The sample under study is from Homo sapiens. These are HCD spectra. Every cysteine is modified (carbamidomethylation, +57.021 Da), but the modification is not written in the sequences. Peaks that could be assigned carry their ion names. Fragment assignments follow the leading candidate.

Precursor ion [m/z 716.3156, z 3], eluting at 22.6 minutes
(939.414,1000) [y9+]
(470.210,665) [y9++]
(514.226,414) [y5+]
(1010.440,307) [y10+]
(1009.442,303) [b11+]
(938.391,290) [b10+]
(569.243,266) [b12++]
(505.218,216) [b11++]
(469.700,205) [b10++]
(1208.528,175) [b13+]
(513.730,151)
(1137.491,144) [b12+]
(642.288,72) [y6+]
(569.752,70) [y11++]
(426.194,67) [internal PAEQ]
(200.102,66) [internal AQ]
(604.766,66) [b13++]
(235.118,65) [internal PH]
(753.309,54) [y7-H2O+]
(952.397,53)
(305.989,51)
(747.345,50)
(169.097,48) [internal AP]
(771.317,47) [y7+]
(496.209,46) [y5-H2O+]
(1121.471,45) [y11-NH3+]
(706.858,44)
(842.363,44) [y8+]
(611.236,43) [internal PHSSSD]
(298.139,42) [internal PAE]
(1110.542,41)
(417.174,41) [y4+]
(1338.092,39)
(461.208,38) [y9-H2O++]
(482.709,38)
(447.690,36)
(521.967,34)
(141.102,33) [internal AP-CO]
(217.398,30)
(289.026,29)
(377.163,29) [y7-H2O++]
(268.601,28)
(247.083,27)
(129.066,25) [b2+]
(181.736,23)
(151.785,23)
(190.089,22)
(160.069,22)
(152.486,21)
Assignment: AGQPHSSSDAAQAPAEQPHSSS, probable, 90%
Molecular formula: C86H131N29O36
Calculated monoisotopic mass: 2145.9312 Da
Precursor error: -2.9 ppm
Taxon: Homo sapiens
Measured neutral mass: 2145.925 Da